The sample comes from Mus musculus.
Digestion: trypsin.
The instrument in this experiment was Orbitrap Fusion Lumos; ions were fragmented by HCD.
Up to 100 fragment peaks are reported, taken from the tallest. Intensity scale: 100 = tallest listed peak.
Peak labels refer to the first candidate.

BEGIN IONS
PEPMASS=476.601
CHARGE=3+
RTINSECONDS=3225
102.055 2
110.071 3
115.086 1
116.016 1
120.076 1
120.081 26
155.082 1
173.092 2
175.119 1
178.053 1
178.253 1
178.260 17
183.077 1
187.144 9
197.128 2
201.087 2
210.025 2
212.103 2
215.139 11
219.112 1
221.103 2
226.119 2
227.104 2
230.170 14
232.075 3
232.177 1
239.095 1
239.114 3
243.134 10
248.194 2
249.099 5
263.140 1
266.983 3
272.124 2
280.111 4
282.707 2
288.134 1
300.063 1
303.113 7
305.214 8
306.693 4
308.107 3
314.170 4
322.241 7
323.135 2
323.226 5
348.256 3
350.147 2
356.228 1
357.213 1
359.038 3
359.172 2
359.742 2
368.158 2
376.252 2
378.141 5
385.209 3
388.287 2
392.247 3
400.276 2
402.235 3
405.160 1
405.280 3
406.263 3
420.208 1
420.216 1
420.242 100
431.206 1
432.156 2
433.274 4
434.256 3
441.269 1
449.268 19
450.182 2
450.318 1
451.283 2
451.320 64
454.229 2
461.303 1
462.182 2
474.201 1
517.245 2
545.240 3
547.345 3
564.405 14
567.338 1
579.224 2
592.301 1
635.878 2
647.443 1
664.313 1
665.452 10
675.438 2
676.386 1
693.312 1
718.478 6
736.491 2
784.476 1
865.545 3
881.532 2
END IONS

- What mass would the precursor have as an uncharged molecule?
  (m/z − 1.00728) × 3 = 1426.781 Da.

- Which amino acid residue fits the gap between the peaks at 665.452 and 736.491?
  The peaks are 71.039 apart, matching alanine (A) with residue mass 71.037.

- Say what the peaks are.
  451.320: y1, 120.081: imm F, 564.405: y2, 215.139: a2, 665.452: y3, 243.134: b2, 305.214: whole tag, 303.113: internal AAC(cam), 718.478: y4-H2O, 314.170: b3, 433.274: y5-H2O(2+), 545.240: b5, 385.209: b4, 865.545: y5-H2O, 736.491: y4, 450.182: internal AAC(cam)F, 102.055: imm E, 432.156: internal EAAC(cam), 359.742: y4-H2O(2+), 272.124: internal EAA, 517.245: a5, 282.707: y2(2+), 647.443: y3-H2O, 357.213: a4

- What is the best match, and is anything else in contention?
  IEAAC(cam)FATIK(tmtpro)
Reliability: 0.99

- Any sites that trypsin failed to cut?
  No.